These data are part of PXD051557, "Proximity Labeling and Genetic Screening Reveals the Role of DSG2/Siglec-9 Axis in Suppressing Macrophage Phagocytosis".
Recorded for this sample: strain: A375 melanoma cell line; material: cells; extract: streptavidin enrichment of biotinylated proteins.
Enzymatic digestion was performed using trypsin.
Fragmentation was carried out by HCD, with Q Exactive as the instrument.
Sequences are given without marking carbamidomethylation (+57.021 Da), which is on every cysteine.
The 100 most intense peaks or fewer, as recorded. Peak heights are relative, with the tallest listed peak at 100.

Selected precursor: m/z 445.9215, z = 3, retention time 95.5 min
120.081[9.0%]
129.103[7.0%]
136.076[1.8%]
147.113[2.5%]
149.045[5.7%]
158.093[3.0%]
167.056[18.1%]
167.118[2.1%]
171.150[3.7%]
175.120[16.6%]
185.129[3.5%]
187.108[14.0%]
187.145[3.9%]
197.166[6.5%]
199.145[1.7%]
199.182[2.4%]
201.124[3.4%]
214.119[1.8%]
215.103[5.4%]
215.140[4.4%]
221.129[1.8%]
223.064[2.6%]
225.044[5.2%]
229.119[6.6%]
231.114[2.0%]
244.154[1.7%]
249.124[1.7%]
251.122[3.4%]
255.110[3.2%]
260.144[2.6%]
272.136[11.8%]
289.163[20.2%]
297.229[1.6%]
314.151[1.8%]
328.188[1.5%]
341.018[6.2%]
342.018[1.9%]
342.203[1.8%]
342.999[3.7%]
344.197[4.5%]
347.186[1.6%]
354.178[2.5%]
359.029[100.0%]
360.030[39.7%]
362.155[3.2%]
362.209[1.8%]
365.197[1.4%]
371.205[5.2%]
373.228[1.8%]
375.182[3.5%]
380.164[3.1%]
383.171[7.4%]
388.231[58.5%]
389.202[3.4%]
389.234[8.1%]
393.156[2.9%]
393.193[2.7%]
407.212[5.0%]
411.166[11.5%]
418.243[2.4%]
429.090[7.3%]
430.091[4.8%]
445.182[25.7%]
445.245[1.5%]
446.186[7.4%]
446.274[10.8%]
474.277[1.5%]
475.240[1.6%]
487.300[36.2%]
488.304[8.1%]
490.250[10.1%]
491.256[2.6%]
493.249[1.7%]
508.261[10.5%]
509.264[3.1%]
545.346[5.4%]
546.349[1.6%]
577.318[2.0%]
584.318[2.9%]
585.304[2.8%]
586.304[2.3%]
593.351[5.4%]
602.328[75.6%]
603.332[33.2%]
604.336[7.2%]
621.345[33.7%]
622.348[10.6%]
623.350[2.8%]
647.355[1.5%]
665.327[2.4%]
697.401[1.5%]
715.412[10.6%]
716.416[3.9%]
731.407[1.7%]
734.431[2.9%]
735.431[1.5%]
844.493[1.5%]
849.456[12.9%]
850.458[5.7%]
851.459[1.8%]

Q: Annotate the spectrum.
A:
* 120.081 = F immonium
* 158.093 = y1-NH3+
* 171.150 = internal-VV-CO
* 175.120 = y1+
* 187.108 = internal-DV-CO
* 187.145 = internal-TL-CO
* 199.145 = internal-VV
* 201.124 = internal-LD-CO
* 214.119 = internal-VN
* 215.103 = internal-DV
* 215.140 = internal-TL
* 221.129 = internal-FT-CO
* 229.119 = internal-LD
* 231.114 = internal-FT-H2O
* 244.154 = y4++
* 249.124 = internal-FT
* 260.144 = b2+
* 272.136 = y2-NH3+
* 289.163 = y2+
* 328.188 = internal-LDV
* 342.203 = internal-LLD
* 344.197 = internal-FTL-H2O
* 362.155 = internal-MFT-H2O
* 362.209 = internal-FTL
* 371.205 = y3-NH3+
* 380.164 = internal-MFT
* 388.231 = y3+
* 389.202 = b3-H2O+
* 389.234 = y3+ isotope
* 407.212 = b3+
* 487.300 = y4+
* 488.304 = y4+ isotope
* 490.250 = b4-H2O+
* 491.256 = b4-H2O+ isotope
* 493.249 = internal-MFTL
* 508.261 = b4+
* 509.264 = b4+ isotope
* 584.318 = y5-H2O+
* 585.304 = y5-NH3+
* 593.351 = a5+
* 602.328 = y5+
* 603.332 = y5+ isotope
* 604.336 = y5+ 2nd isotope
* 621.345 = b5+
* 622.348 = b5+ isotope
* 623.350 = b5+ 2nd isotope
* 697.401 = y6-H2O+
* 715.412 = y6+
* 716.416 = y6+ isotope
* 734.431 = b6+
* 735.431 = b6+ isotope
* 849.456 = b7+
* 850.458 = b7+ isotope
* 851.459 = b7+ 2nd isotope

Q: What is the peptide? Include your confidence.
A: KMFTLLDVVNR
Reliability: 99%